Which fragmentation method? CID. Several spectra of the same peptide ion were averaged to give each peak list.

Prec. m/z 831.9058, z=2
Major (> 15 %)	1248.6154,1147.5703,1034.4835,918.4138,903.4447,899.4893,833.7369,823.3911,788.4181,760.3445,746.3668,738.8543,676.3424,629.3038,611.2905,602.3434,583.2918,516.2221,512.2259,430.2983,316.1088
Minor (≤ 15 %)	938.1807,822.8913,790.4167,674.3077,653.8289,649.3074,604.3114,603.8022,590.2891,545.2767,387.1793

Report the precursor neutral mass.
1661.797 Da, found by subtracting 1.00728 from the m/z and multiplying the difference by 2.

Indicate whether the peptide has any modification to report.
Yes. Present: deamidation on N11.

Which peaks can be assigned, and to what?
[(430.2983, "y4"), (602.3434, "y6"), (788.4181, "y7"), (903.4447, "y8"), (1034.4835, "y9"), (1147.5703, "y10"), (1248.6154, "y11"), (738.8543, "y13++"), (316.1088, "b3"), (516.2221, "b5"), (629.3038, "b6"), (760.3445, "b7"), (611.2905, "b6-H2O"), (822.8913, "p-H2O++"), (823.3911, "p-NH3++")]

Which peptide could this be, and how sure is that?
GEEVTLMDWGN(+0.98)AIVK [99%]

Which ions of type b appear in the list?
b3, b5, b6 and b7.

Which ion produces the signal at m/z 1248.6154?
Assignment for m/z 1248.6154: y11, i.e. the last 11 residues (TLMDWGNAIVK), charge 1+.

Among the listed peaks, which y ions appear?
y4, y6, y7, y8, y9, y10, y11 and y13.